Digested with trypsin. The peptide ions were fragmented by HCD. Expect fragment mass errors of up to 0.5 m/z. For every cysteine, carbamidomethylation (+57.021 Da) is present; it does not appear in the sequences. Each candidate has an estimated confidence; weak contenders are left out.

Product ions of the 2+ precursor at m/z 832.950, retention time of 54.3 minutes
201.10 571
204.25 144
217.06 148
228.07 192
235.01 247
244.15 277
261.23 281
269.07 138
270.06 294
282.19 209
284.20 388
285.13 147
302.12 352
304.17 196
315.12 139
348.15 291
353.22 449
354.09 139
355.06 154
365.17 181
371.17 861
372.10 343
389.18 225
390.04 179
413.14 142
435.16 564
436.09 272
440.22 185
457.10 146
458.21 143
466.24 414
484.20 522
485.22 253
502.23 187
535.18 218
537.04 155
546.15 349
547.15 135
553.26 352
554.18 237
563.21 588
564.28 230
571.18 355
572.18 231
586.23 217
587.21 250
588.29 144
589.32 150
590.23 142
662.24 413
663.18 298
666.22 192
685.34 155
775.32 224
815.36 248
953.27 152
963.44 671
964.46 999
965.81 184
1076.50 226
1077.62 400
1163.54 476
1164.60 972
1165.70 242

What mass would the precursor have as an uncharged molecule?
Taking the proton mass 1.00728 off the m/z and then multiplying by 2 gives 1663.885 Da.

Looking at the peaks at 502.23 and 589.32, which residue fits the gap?
The interval measures 87.09 and matches serine (S), residue mass 87.03.

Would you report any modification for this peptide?
The answer is no.

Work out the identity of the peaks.
261.23 → y3
348.15 → y4
435.16 → y5
563.21 → y6
662.24 → y7
775.32 → y8
963.44 → y10
1076.50 → y11
1163.54 → y12
201.10 → b2
302.12 → b3
389.18 → b4
502.23 → b5
589.32 → b6
546.15 → y6-NH3
284.20 → b3-H2O
371.17 → b4-H2O
484.20 → b5-H2O
571.18 → b6-H2O
815.36 → b8-H2O or y9-NH3
547.15 → y6-NH3 13C
564.28 → y6 13C

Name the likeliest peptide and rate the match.
* SITSLSIMGLVQSSGGK (99%)

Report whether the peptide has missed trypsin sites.
No missed cleavages.